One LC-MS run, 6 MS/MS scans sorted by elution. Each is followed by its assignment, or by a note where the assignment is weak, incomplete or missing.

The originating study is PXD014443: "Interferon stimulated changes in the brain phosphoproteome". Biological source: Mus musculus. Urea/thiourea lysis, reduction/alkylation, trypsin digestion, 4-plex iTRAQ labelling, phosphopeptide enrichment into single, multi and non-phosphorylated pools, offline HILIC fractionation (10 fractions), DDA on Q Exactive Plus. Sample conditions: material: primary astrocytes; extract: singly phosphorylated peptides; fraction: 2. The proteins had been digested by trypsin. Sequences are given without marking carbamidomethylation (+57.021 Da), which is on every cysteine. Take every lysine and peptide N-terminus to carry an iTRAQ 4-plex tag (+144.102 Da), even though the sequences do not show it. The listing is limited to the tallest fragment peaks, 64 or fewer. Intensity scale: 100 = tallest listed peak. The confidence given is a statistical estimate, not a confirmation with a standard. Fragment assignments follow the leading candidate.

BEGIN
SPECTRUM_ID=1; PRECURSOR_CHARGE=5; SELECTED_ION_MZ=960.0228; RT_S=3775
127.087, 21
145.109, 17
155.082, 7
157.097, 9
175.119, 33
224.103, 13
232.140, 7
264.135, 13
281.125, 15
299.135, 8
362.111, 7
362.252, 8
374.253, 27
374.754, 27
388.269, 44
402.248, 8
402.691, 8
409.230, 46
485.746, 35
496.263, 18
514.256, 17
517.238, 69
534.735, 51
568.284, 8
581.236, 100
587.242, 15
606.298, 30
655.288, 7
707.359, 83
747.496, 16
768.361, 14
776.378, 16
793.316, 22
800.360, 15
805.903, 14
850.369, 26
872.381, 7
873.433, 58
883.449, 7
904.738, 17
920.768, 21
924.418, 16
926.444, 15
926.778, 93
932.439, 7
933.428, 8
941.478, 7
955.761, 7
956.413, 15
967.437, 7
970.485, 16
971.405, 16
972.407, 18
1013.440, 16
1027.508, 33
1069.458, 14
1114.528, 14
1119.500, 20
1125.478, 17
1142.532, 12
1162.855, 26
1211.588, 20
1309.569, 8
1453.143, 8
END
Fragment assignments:
127.087: int GP-CO
145.109: cleaved tag
155.082: int GP
175.119: y1+
232.140: b1+
281.125: int PSN-H2O
299.135: int PSN
362.111: int PPS[Phospho]
374.253: int TK
402.248: int KE
409.230: y3+
485.746: y9-H3PO4++
496.263: y4+
514.256: y10-H3PO4++
517.238: b4-CH4SO+
534.735: y9++
581.236: b4+
587.242: int PSNSSN
606.298: y12-H3PO4++
655.288: y12++
707.359: y6+
776.378: y7-H3PO4+
793.316: b6+
850.369: b12++
873.433: y8-H3PO4+
933.428: b21+++
956.413: b14++
970.485: y9-H3PO4+
971.405: y8+
972.407: b8-CH4SO+
1027.508: y10-H3PO4+
1125.478: y10+
1211.588: y12-H3PO4+
1309.569: y12+
Sequence: SM[Oxidation]SDPDQDFDKEPDSDSTKHSTPSNSSNPSGPPS[Phospho]PNSPHR via the M+2 peak
Match confidence: about even
Other contenders: SM[Oxidation]SDPDQDFDKEPDSDSTKHSTPSNSSN[Deamidated]PSGPPS[Phospho]PNSPHR via the M+1 peak - less likely; SM[Oxidation]SDPDQDFDKEPDSDSTKHSTPSN[Deamidated]SSNPSGPPS[Phospho]PNSPHR via the M+1 peak - less likely
A deamidated peptide is hard to tell from a heavier isotope of the unmodified one.

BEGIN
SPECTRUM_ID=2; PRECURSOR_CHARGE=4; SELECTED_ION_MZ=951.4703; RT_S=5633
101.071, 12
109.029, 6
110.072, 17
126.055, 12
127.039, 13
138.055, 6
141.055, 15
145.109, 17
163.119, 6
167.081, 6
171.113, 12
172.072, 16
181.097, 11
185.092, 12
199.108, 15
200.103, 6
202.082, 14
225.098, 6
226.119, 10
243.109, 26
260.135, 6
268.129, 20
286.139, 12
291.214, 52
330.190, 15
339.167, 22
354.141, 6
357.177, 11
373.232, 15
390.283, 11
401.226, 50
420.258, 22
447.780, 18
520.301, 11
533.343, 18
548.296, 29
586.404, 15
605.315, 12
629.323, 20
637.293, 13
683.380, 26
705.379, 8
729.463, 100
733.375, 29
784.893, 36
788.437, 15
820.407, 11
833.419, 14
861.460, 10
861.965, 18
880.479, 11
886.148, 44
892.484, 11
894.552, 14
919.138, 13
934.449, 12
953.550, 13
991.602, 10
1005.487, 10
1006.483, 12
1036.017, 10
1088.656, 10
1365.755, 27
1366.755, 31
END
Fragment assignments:
101.071: imm. Q
110.072: imm. H
145.109: cleaved tag
167.081: int PS-H2O
171.113: int PT-CO
172.072: int GN
181.097: int PT-H2O
185.092: int PS
199.108: int PT
200.103: int AQ
202.082: int NS
225.098: int SH
226.119: int QP
243.109: int GAN
268.129: int PTS-H2O
286.139: int PTS
291.214: y1+
330.190: b2+
354.141: int ESH
357.177: int PTSA
373.232: a3+
401.226: b3+
420.258: y2+
520.301: a4+
533.343: y3+
548.296: b4+
605.315: b5+
637.293: int PSVESH
683.380: y11++
705.379: a6+
729.463: y5+
733.375: b6+
820.407: b7+
861.460: y15++
861.965: y15++ 13C
934.449: b9+
953.550: y7+
1005.487: b10+
1006.483: b10+ 13C
1365.755: y11+
1366.755: y11+ 13C
Sequence: NAAFGQSGGANSDSNSVGNAQPTSAPSVESHPVLEK via the M+3 peak
Match confidence: more likely than not
Other contenders: NAAFGQSGGANSDSN[Deamidated]SVGNAQPTSAPSVESHPVLEK via the M+2 peak - less likely; NAAFGQSGGANSDSNSVGN[Deamidated]AQPTSAPSVESHPVLEK via the M+2 peak - less likely; NAAFGQSGGAN[Deamidated]SDSNSVGNAQPTSAPSVESHPVLEK via the M+2 peak - less likely
A deamidated peptide is hard to tell from a heavier isotope of the unmodified one.

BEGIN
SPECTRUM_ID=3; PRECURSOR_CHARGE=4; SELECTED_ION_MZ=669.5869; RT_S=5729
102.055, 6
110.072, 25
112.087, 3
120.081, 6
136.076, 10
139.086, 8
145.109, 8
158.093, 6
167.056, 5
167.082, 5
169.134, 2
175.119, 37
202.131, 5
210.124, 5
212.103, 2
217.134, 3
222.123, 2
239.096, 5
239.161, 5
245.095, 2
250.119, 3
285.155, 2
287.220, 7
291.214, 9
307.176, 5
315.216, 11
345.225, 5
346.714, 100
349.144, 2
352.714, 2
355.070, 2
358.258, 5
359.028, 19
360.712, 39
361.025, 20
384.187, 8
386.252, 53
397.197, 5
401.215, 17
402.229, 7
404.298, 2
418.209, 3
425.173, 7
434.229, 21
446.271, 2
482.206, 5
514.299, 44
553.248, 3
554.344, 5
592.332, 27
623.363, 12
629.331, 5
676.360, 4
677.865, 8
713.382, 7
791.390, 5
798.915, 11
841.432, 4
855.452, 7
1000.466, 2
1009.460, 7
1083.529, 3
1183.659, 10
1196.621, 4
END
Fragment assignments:
102.055: imm. E
112.087: imm. R-NH3
145.109: cleaved tag
158.093: y1-NH3+
175.119: y1+
202.131: b1+
212.103: int NP
245.095: int PM[Oxidation]
285.155: int LGN
287.220: a2+
315.216: b2+
358.258: a3+
384.187: y3-NH3+
386.252: b3+
401.215: y3+
514.299: y4+
554.344: b5+
592.332: y9++
623.363: b6-H3PO4+
629.331: y5+
677.865: y11++
713.382: y12++
798.915: y14++
855.452: y15++
1183.659: y9+
Sequence: GIAPAS[Phospho]PM[Oxidation]LGNAGNPNKADIPER via the M+1 peak
Match confidence: almost certain
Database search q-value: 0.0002

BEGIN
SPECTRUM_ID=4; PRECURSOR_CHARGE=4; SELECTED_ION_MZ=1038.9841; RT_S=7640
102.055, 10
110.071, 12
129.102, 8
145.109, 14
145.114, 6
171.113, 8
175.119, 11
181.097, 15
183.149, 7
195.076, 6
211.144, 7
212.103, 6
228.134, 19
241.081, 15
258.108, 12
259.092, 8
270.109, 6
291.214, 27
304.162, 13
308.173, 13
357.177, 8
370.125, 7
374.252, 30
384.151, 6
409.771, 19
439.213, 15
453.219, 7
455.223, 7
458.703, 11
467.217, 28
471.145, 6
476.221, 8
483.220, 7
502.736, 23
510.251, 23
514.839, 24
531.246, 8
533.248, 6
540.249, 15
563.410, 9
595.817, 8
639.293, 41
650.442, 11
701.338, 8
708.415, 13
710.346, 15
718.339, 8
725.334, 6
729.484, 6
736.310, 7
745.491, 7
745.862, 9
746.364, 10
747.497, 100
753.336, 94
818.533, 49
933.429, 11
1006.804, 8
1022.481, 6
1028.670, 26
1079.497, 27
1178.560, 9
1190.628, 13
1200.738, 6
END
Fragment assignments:
102.055: imm. E
145.109: cleaved tag
183.149: int PI-CO
211.144: int PI
212.103: int NP
228.134: int VQ
241.081: int EE-H2O
258.108: int QE
259.092: int EE
291.214: y1+
308.173: b1+
357.177: int VQE
374.252: y4++
384.151: int DGNP
409.771: y5++
439.213: b2+
510.251: b3+
514.839: y7++
563.410: y2+
639.293: b4+
650.442: y3+
729.484: y4-H2O+
736.310: b5-NH3+
747.497: y4+
753.336: b5+
818.533: y5+
933.429: b7-H2O+
1022.481: b8+
1028.670: y7+
1079.497: b9+
1178.560: b10+
Sequence: YMAENPTAGVVQEEEEDNLEYDS[Phospho]DGNPIAPSKK via the M+1 peak
Match confidence: about even
Other contenders: YMAENPTAGVVQEEEEDNLEY[Phospho]DSDGNPIAPSKK via the M+1 peak - less likely; YMAENPTAGVVQEEEEDNLEY[Phospho]DSDGN[Deamidated]PIAPSKK - less likely

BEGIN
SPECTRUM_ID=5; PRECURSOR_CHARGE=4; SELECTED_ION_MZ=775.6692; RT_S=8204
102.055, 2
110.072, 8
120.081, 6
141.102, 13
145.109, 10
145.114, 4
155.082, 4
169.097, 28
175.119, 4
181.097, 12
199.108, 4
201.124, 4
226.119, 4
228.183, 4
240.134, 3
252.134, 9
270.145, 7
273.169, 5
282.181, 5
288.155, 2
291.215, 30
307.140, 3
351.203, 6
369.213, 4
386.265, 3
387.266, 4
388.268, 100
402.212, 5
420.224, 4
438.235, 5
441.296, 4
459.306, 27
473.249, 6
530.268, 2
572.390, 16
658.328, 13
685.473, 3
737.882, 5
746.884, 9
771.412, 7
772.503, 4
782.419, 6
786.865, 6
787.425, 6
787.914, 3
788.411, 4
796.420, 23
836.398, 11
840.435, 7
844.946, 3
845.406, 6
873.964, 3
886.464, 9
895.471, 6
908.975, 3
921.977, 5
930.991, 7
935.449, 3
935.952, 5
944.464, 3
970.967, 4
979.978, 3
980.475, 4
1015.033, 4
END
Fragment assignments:
102.055: imm. E
141.102: int AP-CO
145.109: cleaved tag
169.097: int AP
181.097: int PT-H2O
199.108: int PT
201.124: int LS
240.134: int APA
252.134: int PTA-H2O
270.145: int PTA
273.169: b1+
282.181: int PAL
288.155: int TSV
291.215: y1+
369.213: int VPTA
388.268: y2+
402.212: b2+
438.235: int PTAPA
441.296: y3-H2O+
459.306: y3+
473.249: b3+
530.268: b4+
572.390: y4+
658.328: b5+
685.473: y5+
746.884: b13-H3PO4++
771.412: b6+
772.503: y6+
786.865: b13-H2O++
796.420: b14-H3PO4++
836.398: b14-H2O++
840.435: b7-H3PO4+
844.946: b15-H3PO4++
845.406: b14++
895.471: b16-H3PO4++
930.991: b17-H3PO4++
935.449: b16-H2O++
935.952: b16-NH3++
944.464: b16++
970.967: b17-H2O++
979.978: b17++
980.475: b17++ 13C
1015.033: b19-H3PO4++
Sequence: QEAGQIS[Phospho]PNRPTSVPTAPALSSIIAPK via the M+1 peak
Match confidence: highly likely
Other contenders: QEAGQISPNRPTS[Phospho]VPTAPALSSIIAPK via the M+1 peak - less likely
Positional isomers that this scan does not fully resolve.
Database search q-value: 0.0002

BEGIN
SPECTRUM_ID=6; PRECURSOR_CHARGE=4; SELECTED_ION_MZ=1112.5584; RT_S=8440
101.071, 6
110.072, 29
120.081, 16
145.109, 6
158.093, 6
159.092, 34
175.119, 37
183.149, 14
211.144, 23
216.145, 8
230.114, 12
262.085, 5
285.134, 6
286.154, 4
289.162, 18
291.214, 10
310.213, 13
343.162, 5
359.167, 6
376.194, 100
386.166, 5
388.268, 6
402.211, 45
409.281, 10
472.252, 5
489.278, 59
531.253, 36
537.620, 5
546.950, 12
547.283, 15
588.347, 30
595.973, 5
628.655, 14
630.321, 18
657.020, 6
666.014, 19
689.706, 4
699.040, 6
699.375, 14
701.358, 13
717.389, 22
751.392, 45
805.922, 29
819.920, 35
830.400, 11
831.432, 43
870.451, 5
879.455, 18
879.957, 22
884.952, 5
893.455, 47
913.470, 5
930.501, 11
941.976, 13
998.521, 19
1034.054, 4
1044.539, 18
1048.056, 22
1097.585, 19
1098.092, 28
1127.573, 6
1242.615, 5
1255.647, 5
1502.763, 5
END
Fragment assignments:
101.071: imm. Q
110.072: imm. H
120.081: imm. F
145.109: cleaved tag
158.093: y1-NH3+
159.092: imm. W
175.119: y1+
183.149: int PL-CO
211.144: int PL
216.145: b1+
230.114: int QT
262.085: int NM[Oxidation]
285.134: int HF
286.154: int VW
289.162: y2+
310.213: int PLV
343.162: int LND
359.167: y3-NH3+
376.194: y3+
402.211: b3+
409.281: int PLVV
472.252: y4-NH3+
489.278: y4+
531.253: b4+
546.950: b13+++
547.283: b13+++ 13C
588.347: y5+
595.973: b14+++
630.321: b5+
666.014: b16+++
699.040: b17+++
699.375: y6-H2O+
701.358: b6+
717.389: y6+
751.392: b12++
819.920: b13++
830.400: b7+
831.432: y7+
870.451: b21+++
893.455: b14++
913.470: y8-NH3+
930.501: y8+
941.976: b15++
998.521: b16++
1044.539: y9+
1048.056: b17++
1097.585: b18++
1098.092: b18++ 13C
1127.573: y10-CH4SO+
Sequence: AADEVAEGKLNDHFPLVVWQTGSGTQTNM[Oxidation]NVNEVISNR via the M+2 peak
Match confidence: more likely than not
Other contenders: AADEVAEGKLNDHFPLVVWQTGSGTQTN[Deamidated]M[Oxidation]NVNEVISNR via the M+1 peak - less likely
A deamidated peptide is hard to tell from a heavier isotope of the unmodified one.